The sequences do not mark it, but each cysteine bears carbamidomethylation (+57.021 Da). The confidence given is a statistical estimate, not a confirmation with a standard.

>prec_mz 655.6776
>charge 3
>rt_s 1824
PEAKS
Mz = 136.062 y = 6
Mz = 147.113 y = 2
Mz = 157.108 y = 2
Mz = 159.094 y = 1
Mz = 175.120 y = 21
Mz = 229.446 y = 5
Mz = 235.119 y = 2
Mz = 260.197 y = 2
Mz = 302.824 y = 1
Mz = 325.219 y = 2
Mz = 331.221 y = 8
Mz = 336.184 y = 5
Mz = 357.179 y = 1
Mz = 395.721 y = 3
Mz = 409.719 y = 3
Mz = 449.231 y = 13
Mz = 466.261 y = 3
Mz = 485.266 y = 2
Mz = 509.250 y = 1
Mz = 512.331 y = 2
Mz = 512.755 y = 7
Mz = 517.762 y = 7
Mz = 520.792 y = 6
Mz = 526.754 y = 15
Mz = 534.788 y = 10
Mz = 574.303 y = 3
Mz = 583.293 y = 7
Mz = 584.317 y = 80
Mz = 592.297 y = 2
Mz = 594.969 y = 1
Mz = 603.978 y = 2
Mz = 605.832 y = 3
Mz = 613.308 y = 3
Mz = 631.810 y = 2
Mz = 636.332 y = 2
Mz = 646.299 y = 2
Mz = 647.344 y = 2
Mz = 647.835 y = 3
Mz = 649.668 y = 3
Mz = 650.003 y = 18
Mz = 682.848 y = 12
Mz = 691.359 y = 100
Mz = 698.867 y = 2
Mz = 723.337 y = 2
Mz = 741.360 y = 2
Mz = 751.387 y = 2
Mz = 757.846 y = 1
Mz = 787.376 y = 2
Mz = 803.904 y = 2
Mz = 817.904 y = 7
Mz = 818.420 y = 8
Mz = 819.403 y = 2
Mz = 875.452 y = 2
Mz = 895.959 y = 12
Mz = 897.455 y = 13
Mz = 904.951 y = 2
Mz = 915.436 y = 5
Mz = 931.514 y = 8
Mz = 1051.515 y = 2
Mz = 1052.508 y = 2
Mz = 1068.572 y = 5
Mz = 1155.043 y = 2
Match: LARQDPHLHPENPERR, probable, 90%
Mods: none
Chemical formula: C83H133N31O25
Monoisotopic mass: 1964.0089 Da
Mass error: +1.1 ppm
Intensity explained: 75%
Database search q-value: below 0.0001
Taxon: Mus musculus
Neutral mass: 1964.011 Da
Order taken from the database: L1-D5, P6-H7, P10-E11, N12-E14
Peak labels:
ion	m/z
y1	175.120
y2	331.221
y5++	336.184
y7	897.455
y7++	449.231
y8++	517.762
y9++	574.303
y11++	691.359
b5	584.317
b7++	409.719
b8	931.514
b8++	466.261
b9	1068.572
b9++	534.788
b11++	647.835
b14++	817.904
b15++	895.959
y1-H2O	157.108
y8-NH3++	509.250
y11-NH3++	682.848
y13-H2O++	803.904
p-H2O+++	649.668
p-NH3+++	650.003
internal PH	235.119
internal PHLH	485.266

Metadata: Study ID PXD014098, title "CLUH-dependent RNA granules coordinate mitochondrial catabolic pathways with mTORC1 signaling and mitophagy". Species sampled: Mus musculus. The sample: material: primary hepatocytes; genotype: liver-specific Cluh knockout. Digestion enzyme: trypsin. Recorded with HCD fragmentation (instrument: Q Exactive).